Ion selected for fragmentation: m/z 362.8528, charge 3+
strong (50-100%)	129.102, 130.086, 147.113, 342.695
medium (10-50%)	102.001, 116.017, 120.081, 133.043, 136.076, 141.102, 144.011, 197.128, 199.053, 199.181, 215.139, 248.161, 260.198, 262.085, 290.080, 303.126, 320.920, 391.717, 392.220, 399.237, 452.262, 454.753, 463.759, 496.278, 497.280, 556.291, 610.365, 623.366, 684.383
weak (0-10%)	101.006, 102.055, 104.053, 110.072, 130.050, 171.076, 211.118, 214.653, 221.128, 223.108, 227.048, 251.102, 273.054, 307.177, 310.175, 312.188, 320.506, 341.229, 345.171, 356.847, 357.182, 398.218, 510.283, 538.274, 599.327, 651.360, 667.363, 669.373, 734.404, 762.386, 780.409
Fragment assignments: 102.055 E immonium, 120.081 F immonium, 129.102 y1-H2O, 130.086 y1-NH3, 133.043 a1, 136.076 Y immonium, 147.113 y1, 262.085 a2, 290.080 b2, 307.177 y4++, 310.175 y2, 341.229 internal-IAR, 342.695 y5++, 356.847 precursor-H2O+++, 357.182 precursor-H2O+++ isotope, 399.237 y6++, 454.753 y7-H2O++, 463.759 y7++, 538.274 internal-ARFY, 684.383 y5
Top hit: C[Carbamidomethyl]EIARFYK
ID confidence: 99%
Elemental formula: C49H75N13O13S; Calculated mass: 1085.5328 Da; Precursor mass error: +3.5 ppm; Explained intensity: 52%; Order taken from the database: R5-F6

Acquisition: Sample origin: Homo sapiens. Recorded for this sample: material: colorectal tissue, microdissected cells (FFPE); clinical group: adenoma. Cleaved with trypsin. Fragmented using HCD.